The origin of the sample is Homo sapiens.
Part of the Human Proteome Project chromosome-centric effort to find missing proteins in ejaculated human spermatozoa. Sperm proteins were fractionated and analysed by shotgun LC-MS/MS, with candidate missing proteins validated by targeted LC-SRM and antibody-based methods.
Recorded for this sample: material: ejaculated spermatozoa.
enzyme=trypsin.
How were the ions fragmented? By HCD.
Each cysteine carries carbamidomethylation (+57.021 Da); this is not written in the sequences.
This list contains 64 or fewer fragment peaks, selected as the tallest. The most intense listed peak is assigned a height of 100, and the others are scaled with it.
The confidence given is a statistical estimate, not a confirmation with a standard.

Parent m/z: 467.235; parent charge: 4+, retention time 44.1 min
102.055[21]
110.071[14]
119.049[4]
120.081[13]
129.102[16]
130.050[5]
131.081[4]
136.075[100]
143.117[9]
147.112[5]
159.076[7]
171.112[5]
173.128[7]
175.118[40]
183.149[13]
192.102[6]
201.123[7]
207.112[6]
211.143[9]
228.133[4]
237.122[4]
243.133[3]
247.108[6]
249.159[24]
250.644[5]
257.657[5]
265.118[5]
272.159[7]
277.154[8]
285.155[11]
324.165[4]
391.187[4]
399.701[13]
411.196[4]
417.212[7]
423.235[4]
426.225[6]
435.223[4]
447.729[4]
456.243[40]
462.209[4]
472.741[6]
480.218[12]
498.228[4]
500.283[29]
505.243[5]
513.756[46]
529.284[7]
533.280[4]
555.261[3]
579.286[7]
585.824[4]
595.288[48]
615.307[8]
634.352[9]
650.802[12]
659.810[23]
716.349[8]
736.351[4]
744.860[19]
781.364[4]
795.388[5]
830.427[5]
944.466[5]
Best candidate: LYTGLEYDLSRENHR
Reliability: 99%
Modified residues: none
Chemical formula: C81H124N24O27
Monoisotopic mass: 1864.9068 Da
Share of listed intensity explained: 70%
Species: Homo sapiens
Precursor neutral mass: 1864.911 Da
Stretches of unproven order: L1-Y2, S10-R11, E12-H14
Matched peaks:
136.075: immonium Y
595.288: y9^2
513.756: y8^2
456.243: y7^2
175.118: y1
249.159: a2
659.810: y10^2
102.055: immonium E
744.860: y12^2
110.071: immonium H
399.701: y6^2
650.802: y10-18^2
143.117: internal GL-28
716.349: y11^2
277.154: b2
173.128: internal LS-28
272.159: internal TGL
159.076: internal TG
417.212: b4-18
201.123: internal LS
247.108: internal YT-18
265.118: internal YT
795.388: y13^2
505.243: y8-17^2
171.112: internal GL
435.223: b4
447.729: y7-17^2
736.351: y12-17^2
237.122: internal YT-28
781.364: y6-17
131.081: internal TG-28
391.187: y6-17^2
555.261: y4
243.133: internal LE